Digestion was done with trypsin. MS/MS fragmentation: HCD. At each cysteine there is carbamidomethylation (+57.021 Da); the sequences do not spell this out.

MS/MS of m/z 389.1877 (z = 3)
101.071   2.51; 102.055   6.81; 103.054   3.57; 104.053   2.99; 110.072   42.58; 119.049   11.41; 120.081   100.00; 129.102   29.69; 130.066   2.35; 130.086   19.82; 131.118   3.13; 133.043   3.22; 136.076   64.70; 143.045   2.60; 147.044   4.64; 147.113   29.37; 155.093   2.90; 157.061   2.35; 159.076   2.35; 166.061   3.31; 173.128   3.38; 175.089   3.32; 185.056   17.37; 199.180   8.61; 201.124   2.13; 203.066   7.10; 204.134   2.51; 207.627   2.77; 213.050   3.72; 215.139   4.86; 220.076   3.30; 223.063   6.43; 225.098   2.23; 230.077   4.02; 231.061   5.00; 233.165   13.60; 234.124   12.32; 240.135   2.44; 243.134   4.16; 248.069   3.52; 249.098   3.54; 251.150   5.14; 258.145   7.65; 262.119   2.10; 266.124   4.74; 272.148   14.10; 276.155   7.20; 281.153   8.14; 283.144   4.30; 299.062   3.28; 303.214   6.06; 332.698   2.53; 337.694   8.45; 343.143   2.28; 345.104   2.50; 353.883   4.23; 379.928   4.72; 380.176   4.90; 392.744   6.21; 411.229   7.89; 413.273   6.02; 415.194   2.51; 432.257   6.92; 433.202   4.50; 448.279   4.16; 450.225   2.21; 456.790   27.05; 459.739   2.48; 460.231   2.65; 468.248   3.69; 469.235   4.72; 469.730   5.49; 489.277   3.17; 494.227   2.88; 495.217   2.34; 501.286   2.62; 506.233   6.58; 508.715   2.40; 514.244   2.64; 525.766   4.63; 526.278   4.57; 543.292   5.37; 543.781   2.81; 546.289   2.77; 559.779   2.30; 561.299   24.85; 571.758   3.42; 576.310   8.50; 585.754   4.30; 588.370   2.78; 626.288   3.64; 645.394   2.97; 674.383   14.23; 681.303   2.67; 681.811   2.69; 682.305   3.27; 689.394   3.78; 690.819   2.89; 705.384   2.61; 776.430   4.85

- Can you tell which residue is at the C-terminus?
  Lysine (K).

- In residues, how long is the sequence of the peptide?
  Residue count: 9.

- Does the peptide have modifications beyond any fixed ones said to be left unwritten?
  None to report.

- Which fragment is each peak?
  120.081 -> F immonium; 129.102 -> y1-H2O; 147.113 -> y1; 561.299 -> y4; 130.086 -> y1-NH3; 674.383 -> y5; 272.148 -> y4-H2O^2; 337.694 -> y5^2; 281.153 -> y4^2; 411.229 -> y6^2; 203.066 -> a2; 432.257 -> y3; 102.055 -> E immonium; 303.214 -> y2; 543.292 -> y4-H2O; 231.061 -> b2; 525.766 -> y8^2; 213.050 -> b2-H2O; 468.248 -> y7^2; 207.627 -> y3-H2O^2; 415.194 -> EER internal; 345.104 -> b3; 459.739 -> y7-NH3^2

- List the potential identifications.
  DDNFIEERK
Confidence in the match: 99%

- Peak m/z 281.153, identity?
  Ion: y4^2. m/z: 281.153. Corresponds to the last 4 residues (EERK), charge 2+.

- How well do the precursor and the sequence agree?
  The computed m/z is 389.1876; the error is therefore +0.1 ppm.

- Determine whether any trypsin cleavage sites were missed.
  The count is 1, after R8.